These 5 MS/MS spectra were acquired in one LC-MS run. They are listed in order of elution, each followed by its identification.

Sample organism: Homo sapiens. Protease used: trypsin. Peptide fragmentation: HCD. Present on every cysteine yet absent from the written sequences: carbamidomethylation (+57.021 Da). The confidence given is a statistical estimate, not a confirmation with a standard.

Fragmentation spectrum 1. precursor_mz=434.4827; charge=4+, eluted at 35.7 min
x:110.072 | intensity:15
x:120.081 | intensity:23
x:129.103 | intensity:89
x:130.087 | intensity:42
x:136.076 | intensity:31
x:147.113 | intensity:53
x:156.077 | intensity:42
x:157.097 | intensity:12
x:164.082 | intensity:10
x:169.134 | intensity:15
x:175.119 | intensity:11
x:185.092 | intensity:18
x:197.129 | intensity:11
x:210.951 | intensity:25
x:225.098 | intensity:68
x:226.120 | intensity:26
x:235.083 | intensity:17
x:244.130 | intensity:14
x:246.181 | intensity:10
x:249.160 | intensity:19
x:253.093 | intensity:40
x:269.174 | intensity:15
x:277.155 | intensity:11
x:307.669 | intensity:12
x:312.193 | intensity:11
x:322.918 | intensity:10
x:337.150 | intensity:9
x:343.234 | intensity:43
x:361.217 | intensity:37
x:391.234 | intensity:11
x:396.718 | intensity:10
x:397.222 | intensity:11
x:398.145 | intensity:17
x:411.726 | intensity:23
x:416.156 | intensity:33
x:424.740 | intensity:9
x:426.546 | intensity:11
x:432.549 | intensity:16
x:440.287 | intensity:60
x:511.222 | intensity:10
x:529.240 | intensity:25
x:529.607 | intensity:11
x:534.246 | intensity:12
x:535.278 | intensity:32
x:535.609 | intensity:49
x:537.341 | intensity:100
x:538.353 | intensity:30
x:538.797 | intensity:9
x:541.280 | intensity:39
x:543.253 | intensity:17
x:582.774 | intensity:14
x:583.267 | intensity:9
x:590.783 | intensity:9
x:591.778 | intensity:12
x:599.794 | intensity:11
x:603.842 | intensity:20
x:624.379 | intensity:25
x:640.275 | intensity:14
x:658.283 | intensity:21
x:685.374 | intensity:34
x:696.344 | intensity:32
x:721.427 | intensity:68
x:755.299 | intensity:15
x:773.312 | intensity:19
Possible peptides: {"LN(deam)HYLEDKPSPPPVK": "secure, 99%"}
Matched intensity: 63%
Backbone bonds with an ion: 10 of 14
Neutral mass: 1733.902 Da
Residues the ladder does not order: N2-H3, L5-K8
Fragment assignments: 537.341 -> y5, 129.103 -> y1-H2O, 721.427 -> y7, 225.098 -> internal-N(deam)H-CO, 440.287 -> y4, 147.113 -> y1, 343.234 -> y3, 130.087 -> y1-NH3, 253.093 -> internal-N(deam)H, 541.280 -> y14+++, 361.217 -> y7++, 685.374 -> y12++, 416.156 -> internal-N(deam)HY, 136.076 -> imm(Y), 529.240 -> b4, 624.379 -> y6, 603.842 -> y11++, 249.160 -> internal-YL-CO, 185.092 -> internal-PS, 432.549 -> b11+++, 110.072 -> imm(H), 169.134 -> internal-PV-CO, 269.174 -> y5++, 244.130 -> internal-DK, 157.097 -> internal-PS-CO, 197.129 -> internal-PV, 391.234 -> internal-PPPV, 277.155 -> internal-YL, 599.794 -> b10++, 246.181 -> y2, 590.783 -> b10-H2O++

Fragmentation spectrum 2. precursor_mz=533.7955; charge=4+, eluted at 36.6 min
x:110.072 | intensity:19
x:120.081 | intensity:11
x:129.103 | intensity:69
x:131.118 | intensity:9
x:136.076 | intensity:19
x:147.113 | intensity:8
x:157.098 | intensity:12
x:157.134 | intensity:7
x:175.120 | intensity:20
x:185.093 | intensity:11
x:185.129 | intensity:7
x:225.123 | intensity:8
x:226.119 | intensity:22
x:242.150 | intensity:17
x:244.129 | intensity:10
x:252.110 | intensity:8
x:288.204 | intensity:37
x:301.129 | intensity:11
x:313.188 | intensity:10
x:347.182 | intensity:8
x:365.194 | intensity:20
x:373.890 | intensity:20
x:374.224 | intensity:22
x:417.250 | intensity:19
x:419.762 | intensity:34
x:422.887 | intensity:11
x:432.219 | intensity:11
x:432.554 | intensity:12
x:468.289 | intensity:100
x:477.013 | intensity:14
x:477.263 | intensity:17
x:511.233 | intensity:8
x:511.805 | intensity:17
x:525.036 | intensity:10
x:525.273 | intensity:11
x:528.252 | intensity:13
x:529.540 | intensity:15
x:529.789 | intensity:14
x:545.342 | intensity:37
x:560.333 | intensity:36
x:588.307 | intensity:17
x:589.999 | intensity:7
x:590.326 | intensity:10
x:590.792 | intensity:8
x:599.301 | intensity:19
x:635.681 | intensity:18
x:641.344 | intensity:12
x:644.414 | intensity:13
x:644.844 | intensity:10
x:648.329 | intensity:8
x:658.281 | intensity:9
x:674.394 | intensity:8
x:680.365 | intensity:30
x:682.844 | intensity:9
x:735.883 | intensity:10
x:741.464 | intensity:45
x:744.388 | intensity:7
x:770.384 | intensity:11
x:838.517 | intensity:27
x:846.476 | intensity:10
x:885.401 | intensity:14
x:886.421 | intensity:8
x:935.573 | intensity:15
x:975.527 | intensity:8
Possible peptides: {"LNHYLEDKPSPPPVKELR": "secure, 99%"}
Matched intensity: 67%
Backbone bonds with an ion: 14 of 17
Neutral mass: 2131.153 Da
Residues the ladder does not order: L1-N2, Y4-L5, D7-K8
Fragment assignments: 468.289 -> y8++, 741.464 -> y6, 288.204 -> y2, 545.342 -> y4, 560.333 -> y10++, 419.762 -> y7++, 838.517 -> y7, 374.224 -> y10+++ isotope, 365.194 -> b3, 373.890 -> y10+++, 175.120 -> y1, 110.072 -> imm(H), 136.076 -> imm(Y), 599.301 -> b10++, 417.250 -> y3, 635.681 -> y16+++, 477.263 -> y16++++ isotope, 511.805 -> y9++, 935.573 -> y8, 529.540 -> precursor-NH3++++, 529.789 -> precursor-NH3++++ isotope, 477.013 -> y16++++, 644.414 -> y5, 157.098 -> internal-PS-CO, 432.554 -> b11+++ isotope, 641.344 -> b5, 770.384 -> b6, 185.093 -> internal-PS, 432.219 -> b11+++, 301.129 -> internal-HY, 244.129 -> internal-DK, 313.188 -> internal-KPS, 511.233 -> b4-NH3, 347.182 -> b3-H2O, 590.792 -> b10-NH3++, 252.110 -> internal-NH, 589.999 -> y15+++

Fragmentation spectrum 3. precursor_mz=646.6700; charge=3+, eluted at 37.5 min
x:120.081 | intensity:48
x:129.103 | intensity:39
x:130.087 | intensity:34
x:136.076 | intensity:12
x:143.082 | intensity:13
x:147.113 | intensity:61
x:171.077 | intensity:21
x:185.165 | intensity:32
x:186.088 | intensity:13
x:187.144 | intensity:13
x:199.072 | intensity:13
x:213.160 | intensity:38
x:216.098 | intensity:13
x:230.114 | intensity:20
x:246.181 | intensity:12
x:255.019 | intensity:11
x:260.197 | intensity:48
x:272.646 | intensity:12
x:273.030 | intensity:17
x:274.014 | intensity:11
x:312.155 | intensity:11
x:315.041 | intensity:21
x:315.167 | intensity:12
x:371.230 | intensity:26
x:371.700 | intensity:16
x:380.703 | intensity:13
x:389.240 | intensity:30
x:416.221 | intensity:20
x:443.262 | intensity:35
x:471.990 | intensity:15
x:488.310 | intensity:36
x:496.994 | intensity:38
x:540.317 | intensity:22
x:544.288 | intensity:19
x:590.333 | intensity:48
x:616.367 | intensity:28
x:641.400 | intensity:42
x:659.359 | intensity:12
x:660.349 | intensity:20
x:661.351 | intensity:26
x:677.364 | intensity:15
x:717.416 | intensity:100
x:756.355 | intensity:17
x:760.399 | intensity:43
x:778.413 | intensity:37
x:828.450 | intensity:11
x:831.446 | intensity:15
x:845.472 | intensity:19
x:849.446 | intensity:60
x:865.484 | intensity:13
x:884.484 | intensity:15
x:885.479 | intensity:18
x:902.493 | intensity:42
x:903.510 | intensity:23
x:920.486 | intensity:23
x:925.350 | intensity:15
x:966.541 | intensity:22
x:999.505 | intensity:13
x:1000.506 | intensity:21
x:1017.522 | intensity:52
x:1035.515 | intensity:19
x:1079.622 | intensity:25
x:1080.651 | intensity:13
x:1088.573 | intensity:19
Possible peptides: {"KSQVFSTAADGQTQVEIK picked at isotope +1": "probable, 90%"}
Matched intensity: 65%
Backbone bonds with an ion: 14 of 17
Neutral mass: 1936.988 Da (M+1 peak)
Residues the ladder does not order: K1-V4
Fragment assignments: 717.416 -> y6, 147.113 -> y1, 849.446 -> b8, 1017.522 -> y9, 260.197 -> y2, 590.333 -> b5, 120.081 -> imm(F), 760.399 -> b7-H2O, 902.493 -> y8, 129.103 -> y1-H2O, 778.413 -> b7, 488.310 -> y4, 443.262 -> b4, 130.087 -> y1-NH3, 389.240 -> y3, 616.367 -> y5, 371.230 -> y3-H2O, 920.486 -> b9, 1000.506 -> y9-NH3, 416.221 -> b8-H2O++, 230.114 -> internal-QT, 1035.515 -> b10, 845.472 -> y7, 885.479 -> y8-NH3, 884.484 -> y8-H2O, 831.446 -> b8-H2O, 677.364 -> b6, 186.088 -> internal-GQ, 999.505 -> y9-H2O, 143.082 -> internal-AA, 216.098 -> internal-SQ, 380.703 -> b7-H2O++, 315.167 -> internal-SQV, 659.359 -> b6-H2O, 828.450 -> y7-NH3

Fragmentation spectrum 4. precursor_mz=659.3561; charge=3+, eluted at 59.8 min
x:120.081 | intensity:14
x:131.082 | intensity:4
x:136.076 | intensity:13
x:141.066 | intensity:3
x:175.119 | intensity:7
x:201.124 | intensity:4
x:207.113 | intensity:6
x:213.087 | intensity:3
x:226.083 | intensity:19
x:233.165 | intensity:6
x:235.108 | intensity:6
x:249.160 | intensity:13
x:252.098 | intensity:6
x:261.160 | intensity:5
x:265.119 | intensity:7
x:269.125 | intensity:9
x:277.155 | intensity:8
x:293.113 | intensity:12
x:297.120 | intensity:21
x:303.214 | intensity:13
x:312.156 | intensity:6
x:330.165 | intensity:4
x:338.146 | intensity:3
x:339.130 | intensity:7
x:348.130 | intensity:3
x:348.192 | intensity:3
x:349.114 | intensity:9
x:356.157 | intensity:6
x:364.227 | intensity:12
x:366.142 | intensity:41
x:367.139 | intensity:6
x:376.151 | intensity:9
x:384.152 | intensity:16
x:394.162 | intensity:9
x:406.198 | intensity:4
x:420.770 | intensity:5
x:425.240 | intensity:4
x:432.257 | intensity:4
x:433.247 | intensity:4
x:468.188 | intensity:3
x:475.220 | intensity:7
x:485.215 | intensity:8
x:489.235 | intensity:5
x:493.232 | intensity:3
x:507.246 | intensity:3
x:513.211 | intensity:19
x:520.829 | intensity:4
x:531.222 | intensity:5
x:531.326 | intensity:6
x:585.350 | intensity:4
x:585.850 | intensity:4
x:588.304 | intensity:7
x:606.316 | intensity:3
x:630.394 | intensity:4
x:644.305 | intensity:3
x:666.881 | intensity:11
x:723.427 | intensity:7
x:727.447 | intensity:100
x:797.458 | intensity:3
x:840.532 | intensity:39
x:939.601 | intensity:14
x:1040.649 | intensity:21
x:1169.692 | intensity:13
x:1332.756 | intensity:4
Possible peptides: {"(pyro)-QNASFLYETVLPVVEKR": "secure, 99%"}
Matched intensity: 87%
Backbone bonds with an ion: 15 of 16
Neutral mass: 1975.046 Da
Residues the ladder does not order: Q1-N2
Fragment assignments: 727.447 -> y6, 366.142 -> b4-H2O, 840.532 -> y7, 1040.649 -> y9, 297.120 -> b3, 513.211 -> b5-H2O, 226.083 -> b2, 384.152 -> b4, 120.081 -> imm(F), 939.601 -> y8, 136.076 -> imm(Y), 249.160 -> internal-LY-CO, 1169.692 -> y10, 303.214 -> y2, 364.227 -> y6++, 293.113 -> internal-YE, 666.881 -> y11++, 376.151 -> internal-YET-H2O, 269.125 -> a3, 394.162 -> internal-YET, 277.155 -> internal-LY, 175.119 -> y1, 265.119 -> internal-YE-CO, 723.427 -> y12++, 356.157 -> a4, 531.326 -> y4, 207.113 -> internal-SF-CO, 233.165 -> internal-FL-CO, 235.108 -> internal-SF, 312.156 -> internal-ETV-H2O, 420.770 -> y7++, 531.222 -> b5, 261.160 -> internal-FL, 201.124 -> internal-TV, 330.165 -> internal-ETV, 1332.756 -> y11, 520.829 -> y9++, 585.850 -> y10++ isotope, 425.240 -> internal-PVVE, 630.394 -> y5, 585.350 -> y10++, 432.257 -> y3, 406.198 -> internal-LYE, 493.232 -> internal-YETV, 507.246 -> internal-LYET, 348.192 -> internal-SFL, 644.305 -> b6

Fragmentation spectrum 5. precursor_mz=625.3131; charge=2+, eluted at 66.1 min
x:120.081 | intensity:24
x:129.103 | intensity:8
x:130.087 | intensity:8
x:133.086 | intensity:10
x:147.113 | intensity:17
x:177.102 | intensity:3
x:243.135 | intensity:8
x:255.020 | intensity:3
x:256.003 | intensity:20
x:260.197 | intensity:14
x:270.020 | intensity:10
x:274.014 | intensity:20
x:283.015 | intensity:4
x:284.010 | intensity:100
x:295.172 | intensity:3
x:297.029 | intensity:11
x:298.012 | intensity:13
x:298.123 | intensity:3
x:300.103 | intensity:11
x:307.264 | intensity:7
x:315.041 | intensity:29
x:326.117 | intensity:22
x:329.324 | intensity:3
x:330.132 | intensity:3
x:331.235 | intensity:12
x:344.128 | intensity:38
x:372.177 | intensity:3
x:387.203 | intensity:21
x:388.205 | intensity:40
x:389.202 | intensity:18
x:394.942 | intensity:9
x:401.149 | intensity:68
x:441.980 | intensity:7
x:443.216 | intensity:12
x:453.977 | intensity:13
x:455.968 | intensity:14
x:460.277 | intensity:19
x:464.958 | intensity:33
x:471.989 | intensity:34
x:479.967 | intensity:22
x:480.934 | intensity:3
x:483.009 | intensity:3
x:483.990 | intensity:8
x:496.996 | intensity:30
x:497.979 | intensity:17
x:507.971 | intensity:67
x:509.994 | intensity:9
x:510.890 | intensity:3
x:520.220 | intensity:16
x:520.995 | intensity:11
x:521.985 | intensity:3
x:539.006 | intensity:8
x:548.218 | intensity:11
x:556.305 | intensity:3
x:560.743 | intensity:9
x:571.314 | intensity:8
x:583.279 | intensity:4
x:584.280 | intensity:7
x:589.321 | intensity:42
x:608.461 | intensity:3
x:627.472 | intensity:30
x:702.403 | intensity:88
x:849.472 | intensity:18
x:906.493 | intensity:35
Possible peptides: {"(pyro)-QTMGFLEEALK": "secure, 99%"}
Matched intensity: 40%
Backbone bonds with an ion: 8 of 10
Neutral mass: 1248.612 Da
Residues the ladder does not order: Q1-M3
Fragment assignments: 702.403 -> y6, 401.149 -> b4, 589.321 -> y5, 344.128 -> b3, 906.493 -> y8, 120.081 -> imm(F), 326.117 -> b3-H2O, 460.277 -> y4, 849.472 -> y7, 147.113 -> y1, 520.220 -> a5, 260.197 -> y2, 443.216 -> internal-LEEA, 331.235 -> y3, 548.218 -> b5, 571.314 -> y5-H2O, 130.087 -> y1-NH3, 129.103 -> y1-H2O, 372.177 -> internal-LEE, 330.132 -> internal-EEA